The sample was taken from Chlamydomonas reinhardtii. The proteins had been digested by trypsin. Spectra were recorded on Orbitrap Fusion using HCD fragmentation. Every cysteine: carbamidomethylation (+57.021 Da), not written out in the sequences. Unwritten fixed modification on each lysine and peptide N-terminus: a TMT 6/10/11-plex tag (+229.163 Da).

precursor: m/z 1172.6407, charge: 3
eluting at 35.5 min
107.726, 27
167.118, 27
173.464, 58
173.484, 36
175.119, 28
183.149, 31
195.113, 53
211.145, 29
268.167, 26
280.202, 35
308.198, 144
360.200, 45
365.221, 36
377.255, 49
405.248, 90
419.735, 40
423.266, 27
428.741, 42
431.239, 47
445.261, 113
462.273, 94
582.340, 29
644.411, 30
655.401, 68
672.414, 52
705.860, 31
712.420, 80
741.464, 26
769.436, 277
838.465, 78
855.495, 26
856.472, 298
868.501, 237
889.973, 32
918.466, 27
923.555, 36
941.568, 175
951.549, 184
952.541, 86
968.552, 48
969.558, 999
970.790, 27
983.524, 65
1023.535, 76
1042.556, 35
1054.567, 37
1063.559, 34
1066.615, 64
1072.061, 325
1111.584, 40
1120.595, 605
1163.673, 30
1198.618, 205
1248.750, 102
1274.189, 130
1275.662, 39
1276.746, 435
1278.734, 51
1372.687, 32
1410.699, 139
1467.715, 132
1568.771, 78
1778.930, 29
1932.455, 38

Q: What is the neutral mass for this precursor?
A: Neutral mass = 3 × (m/z − 1.00728) = 3514.900 Da.

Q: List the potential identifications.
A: SQPINSLPPLPPPLGPITGPDGSADVGPALAGGAR, very strong

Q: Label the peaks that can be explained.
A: {"b(7)+": 969.558, "y(25)++": 1120.595, "b(10)+": 1276.746, "y(24)++": 1072.061, "b(6)+": 856.472, "b(5)+": 769.436, "y(10)+": 868.501, "y(14)+": 1198.618, "b(7)-H2O+": 951.549, "a(7)+": 941.568, "int(LPP)": 308.198, "y(16)+": 1410.699, "y(17)+": 1467.715, "y(28)++": 1274.189, "b(2)+": 445.261, "a(10)+": 1248.750, "int(PPPLG)": 462.273, "int(PPLP)": 405.248, "b(7)-NH3+": 952.541, "y(8)+": 712.420, "b(6)-H2O+": 838.465, "y(18)+": 1568.771, "y(23)++": 1023.535, "b(4)+": 655.401, "y(11)+": 983.524, "b(8)+": 1066.615, "int(PP)": 195.113, "y(5)+": 431.239, "y(4)+": 360.200, "y(25)-H2O++": 1111.584, "y(12)+": 1054.567, "int(PPLG)": 365.221, "y(24)-NH3++": 1063.559, "int(PI-CO)": 183.149, "y(16)++": 705.860, "b(9)+": 1163.673, "int(PI)": 211.145, "y(1)+": 175.119, "y(21)++": 918.466, "int(PP-CO)": 167.118, "int(PLG)": 268.167}

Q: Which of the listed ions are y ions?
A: y1, y4, y5, y8, y10, y11, y12, y14, y16, y17, y18, y21, y23, y24, y25 and y28.

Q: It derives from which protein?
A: Fibrocystin-L (CHLRE_07g340450v5, A0A2K3DKH4), residues 4595 to 4629.

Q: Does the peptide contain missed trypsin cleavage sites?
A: No, none.

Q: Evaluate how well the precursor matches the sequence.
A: Theory gives m/z 1172.6402; the error is then +0.5 ppm.